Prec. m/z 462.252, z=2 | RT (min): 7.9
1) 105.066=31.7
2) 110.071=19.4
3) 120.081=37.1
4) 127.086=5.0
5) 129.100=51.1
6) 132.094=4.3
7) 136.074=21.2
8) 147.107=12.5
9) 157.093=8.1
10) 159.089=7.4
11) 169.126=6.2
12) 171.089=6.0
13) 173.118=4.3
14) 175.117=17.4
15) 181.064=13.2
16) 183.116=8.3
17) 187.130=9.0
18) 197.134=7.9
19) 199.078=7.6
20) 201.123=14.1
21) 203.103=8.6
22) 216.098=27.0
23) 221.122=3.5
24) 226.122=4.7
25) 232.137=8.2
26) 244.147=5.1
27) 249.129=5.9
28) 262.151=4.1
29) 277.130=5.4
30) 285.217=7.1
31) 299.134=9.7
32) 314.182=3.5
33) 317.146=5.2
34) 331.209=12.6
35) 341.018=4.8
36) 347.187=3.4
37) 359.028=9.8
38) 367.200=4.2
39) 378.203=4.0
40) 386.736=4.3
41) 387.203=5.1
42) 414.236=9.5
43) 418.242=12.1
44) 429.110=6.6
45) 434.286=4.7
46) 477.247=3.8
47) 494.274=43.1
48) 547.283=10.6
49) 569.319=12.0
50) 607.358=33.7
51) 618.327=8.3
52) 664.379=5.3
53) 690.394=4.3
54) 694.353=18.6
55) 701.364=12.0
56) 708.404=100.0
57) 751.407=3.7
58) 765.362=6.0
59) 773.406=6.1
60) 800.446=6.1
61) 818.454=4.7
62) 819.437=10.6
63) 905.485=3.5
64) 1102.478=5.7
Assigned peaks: [(136.074, "immonium Y"), (175.117, "y1"), (216.098, "b2"), (232.137, "y2"), (299.134, "b3-H2O"), (314.182, "y3-NH3"), (317.146, "b3"), (331.209, "y3"), (378.203, "int. TLY"), (477.247, "y4-NH3"), (494.274, "y4"), (607.358, "y5"), (690.394, "y6-H2O"), (708.404, "y6"), (818.454, "y7-H2O"), (819.437, "y7-NH3")]
Sequence: SQTLYVGR
Probability correct: 0.99
Modified residues: none | Measured neutral mass: 922.489 Da | Residues whose order the peaks leave open: S1-Q2

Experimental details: Cleavage enzyme: trypsin.